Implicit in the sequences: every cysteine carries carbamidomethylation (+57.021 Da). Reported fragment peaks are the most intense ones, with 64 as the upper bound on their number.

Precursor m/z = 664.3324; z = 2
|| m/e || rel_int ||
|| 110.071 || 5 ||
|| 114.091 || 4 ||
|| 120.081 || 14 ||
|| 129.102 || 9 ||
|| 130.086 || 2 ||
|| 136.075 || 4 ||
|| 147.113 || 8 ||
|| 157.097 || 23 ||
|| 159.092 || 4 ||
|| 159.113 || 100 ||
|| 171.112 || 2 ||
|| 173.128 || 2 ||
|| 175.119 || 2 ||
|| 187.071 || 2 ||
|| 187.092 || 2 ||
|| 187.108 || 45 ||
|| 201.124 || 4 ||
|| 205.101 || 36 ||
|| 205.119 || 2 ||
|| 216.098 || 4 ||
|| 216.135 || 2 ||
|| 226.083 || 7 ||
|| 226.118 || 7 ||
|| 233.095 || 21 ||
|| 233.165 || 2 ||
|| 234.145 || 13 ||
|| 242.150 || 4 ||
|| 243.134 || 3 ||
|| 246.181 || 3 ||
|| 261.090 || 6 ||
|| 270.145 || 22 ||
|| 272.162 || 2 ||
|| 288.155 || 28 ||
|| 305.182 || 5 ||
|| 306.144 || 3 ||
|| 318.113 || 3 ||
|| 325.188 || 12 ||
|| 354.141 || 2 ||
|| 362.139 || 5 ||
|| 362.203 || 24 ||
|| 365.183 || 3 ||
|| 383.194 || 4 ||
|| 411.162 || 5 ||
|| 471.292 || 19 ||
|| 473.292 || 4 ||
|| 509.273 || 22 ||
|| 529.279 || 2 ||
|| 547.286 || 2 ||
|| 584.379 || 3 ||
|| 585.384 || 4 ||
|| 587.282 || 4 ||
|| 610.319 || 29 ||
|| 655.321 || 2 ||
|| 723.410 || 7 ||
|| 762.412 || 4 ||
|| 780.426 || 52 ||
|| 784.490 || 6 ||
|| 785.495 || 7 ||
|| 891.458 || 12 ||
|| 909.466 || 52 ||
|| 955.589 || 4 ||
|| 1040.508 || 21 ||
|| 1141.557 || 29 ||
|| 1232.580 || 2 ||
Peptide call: SVTMEGLTFGASK (prob. 99%)
Mods: none
Monoisotopic mass: 1326.6490 Da
Intensity explained: 79%
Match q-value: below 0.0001
Protein match: Translation elongation factor EF1B beta/delta subunit guanine nucleotide exchange domain-containing protein (A0A3Q7EMP9)
Taxon: Solanum lycopersicum
Measured neutral mass: 1326.650 Da
Assignments: immonium F 120.08; y1-H2O+ 129.10; y1-NH3+ 130.09; y1+ 147.11; a2+ 159.11; GL internal 171.11; VT-CO internal 173.13; EG internal 187.07; b2+ 187.11; VT internal 201.12; TM-CO internal 205.10; GAS internal 216.10; y2-H2O+ 216.14; TM internal 233.10; y2+ 234.15; ME internal 261.09; b3-H2O+ 270.15; GLT internal 272.16; b3+ 288.16; y3+ 305.18; TFG internal 306.14; MEG internal 318.11; TME internal 362.14; y4+ 362.20; y5+ 509.27; y6+ 610.32; precursor-H2O++ 655.32; y7+ 723.41; y8-H2O+ 762.41; y8+ 780.43; y9-H2O+ 891.46; y9+ 909.47; y10+ 1040.51; y11+ 1141.56

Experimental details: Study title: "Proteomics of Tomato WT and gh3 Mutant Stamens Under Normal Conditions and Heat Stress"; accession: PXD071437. Sample source (organism): Solanum lycopersicum. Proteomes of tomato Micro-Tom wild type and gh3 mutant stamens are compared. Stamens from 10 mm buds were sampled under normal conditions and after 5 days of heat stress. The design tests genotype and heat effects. The sample: strain: Micro-Tom; material: stamens from 10 mm floral buds. The digestion used trypsin. Acquired on Q Exactive.